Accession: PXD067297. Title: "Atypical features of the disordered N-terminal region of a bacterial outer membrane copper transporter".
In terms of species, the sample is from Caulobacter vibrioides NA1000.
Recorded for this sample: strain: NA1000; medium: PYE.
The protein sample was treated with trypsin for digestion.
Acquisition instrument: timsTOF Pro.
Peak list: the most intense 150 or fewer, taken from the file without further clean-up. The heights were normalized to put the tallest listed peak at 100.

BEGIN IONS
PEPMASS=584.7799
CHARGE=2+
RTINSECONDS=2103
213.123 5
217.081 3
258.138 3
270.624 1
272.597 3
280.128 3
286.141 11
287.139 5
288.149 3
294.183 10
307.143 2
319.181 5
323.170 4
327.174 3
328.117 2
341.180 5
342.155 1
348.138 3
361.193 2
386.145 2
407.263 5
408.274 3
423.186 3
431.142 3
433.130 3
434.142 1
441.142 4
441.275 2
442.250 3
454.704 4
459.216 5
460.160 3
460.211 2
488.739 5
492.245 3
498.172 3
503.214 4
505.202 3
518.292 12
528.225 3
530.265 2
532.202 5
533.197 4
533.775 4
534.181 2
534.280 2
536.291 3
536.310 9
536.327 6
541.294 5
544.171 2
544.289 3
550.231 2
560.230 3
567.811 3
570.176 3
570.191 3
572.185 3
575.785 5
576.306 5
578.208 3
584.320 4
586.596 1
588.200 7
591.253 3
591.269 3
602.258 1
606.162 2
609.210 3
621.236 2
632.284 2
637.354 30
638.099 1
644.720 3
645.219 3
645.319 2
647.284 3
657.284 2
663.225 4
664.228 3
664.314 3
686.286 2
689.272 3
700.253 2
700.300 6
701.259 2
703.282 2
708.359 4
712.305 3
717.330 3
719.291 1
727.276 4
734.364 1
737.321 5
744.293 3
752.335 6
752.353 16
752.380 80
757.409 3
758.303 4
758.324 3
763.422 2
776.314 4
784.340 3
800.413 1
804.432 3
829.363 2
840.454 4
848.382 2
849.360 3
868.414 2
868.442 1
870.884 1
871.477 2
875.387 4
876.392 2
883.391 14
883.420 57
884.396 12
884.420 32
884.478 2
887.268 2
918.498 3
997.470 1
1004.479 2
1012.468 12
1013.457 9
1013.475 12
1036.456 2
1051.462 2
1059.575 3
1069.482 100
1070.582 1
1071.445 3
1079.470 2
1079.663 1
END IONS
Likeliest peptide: VGEMDTELFK
Posterior probability: 99%
Formula: C51H81N11O18S | Monoisotopic mass: 1167.5482 Da | Backbone bonds with an ion: 8 of 9 | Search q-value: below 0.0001 | Protein's organism: Caulobacter vibrioides | Measured neutral mass: 1167.545 Da
Peak labels: 294.183 (y2), 407.263 (y3), 536.310 (y4), 637.354 (y5), 319.181 (y5^2+), 752.380 (y6), 883.420 (y7), 1012.468 (y8), 1069.482 (y9), 286.141 (b3), 532.202 (b5), 875.387 (b8), 518.292 (y4-H2O), 734.364 (y6-H2O), 1051.462 (y9-H2O), 744.293 (b7-H2O), 575.785 (precursor-H2O^2+), 217.081 (internal-DT), 876.392 (b8 13C), 884.420 (y7 13C), 1013.475 (y8 13C)